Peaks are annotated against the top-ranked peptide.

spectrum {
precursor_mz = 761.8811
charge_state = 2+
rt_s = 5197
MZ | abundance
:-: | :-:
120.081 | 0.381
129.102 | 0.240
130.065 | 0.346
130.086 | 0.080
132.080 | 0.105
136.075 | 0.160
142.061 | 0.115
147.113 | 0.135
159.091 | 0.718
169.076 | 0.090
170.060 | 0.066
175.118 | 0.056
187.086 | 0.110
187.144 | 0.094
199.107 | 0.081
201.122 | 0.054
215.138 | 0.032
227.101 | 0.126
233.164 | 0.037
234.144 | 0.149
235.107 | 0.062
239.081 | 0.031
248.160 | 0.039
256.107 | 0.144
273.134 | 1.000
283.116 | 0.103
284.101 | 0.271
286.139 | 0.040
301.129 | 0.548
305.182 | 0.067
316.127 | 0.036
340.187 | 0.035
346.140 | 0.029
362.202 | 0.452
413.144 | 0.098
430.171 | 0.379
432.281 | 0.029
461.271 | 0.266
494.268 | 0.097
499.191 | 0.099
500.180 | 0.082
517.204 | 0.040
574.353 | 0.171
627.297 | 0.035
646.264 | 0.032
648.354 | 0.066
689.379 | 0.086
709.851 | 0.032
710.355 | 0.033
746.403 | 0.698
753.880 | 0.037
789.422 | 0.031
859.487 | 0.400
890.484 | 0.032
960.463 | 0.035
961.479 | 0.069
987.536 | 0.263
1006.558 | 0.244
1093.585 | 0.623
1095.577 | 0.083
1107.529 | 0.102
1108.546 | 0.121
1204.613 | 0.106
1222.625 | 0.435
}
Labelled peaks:
147.113  y1
234.144  y2
305.182  y3
362.202  y4
461.271  y5
574.353  y6
689.379  y7
746.403  y8
859.487  y9
1006.558  y10
1093.585  y11
1222.625  y12
301.129  b2
430.171  b3
517.204  b4
129.102  y1-H2O
130.086  y1-NH3
1204.613  y12-H2O
283.116  b2-H2O
284.101  b2-NH3
413.144  b3-NH3
499.191  b4-H2O
500.180  b4-NH3
646.264  b5-H2O
273.134  a2
235.107  internal SF
286.139  internal IGD
316.127  internal WE
120.081  imm F
159.091  imm W
Candidates, best first:
1. NWESFIGDIVGASK (firm, 99%)
Elemental formula: C69H103N17O22; Calculated mass: 1521.7464 Da; Precursor mass error: +0.8 ppm; Share of listed intensity explained: 74%; Cleavages seen: 12 of 13; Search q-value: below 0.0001
Likely interfering peptide: KLDM(+15.99)IVDEFWPEISEAITK/3 at m/z 760.72, with y2 248.160, y4 432.281, y6 648.354, y8 890.484, b8 960.463, y9 987.536, b9 1107.529

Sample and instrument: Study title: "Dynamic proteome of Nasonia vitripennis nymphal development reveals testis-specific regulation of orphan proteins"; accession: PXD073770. Material from Nasonia vitripennis was analysed. Digested with trypsin. The measurements were made on Q Exactive HF.